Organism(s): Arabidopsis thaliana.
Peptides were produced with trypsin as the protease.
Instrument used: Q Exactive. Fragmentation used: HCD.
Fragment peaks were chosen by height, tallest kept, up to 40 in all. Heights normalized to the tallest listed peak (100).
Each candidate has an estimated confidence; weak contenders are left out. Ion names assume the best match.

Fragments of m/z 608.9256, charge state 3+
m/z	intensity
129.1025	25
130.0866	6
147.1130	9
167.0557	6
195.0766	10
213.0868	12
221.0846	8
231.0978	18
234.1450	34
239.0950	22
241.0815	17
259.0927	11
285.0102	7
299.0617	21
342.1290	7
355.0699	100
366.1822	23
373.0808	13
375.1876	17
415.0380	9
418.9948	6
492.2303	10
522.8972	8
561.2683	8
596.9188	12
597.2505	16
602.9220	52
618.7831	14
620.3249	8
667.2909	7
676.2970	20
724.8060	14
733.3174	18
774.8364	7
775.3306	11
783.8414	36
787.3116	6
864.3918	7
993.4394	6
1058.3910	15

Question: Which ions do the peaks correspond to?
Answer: 129.1025 is y1-H2O; 130.0866 is y1-NH3; 147.1130 is y1; 231.0978 is a2; 234.1450 is y2; 241.0815 is b2-H2O; 259.0927 is b2; 342.1290 is b3-H2O; 366.1822 is y6-H2O++; 375.1876 is y6++; 492.2303 is y4; 522.8972 is y13+++; 561.2683 is y9++; 602.9220 is parent-H2O+++; 618.7831 is y10++; 620.3249 is y5; 667.2909 is y11-H2O++; 676.2970 is y11++; 724.8060 is y12-NH3++; 733.3174 is y12++; 774.8364 is y13-H2O++; 775.3306 is y13-NH3++; 783.8414 is y13++; 787.3116 is b13-H2O++; 864.3918 is y7; 993.4394 is y8; 1058.3910 is b9-H2O

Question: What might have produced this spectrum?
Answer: EETNDDKEDEKEESK (prob. 99%)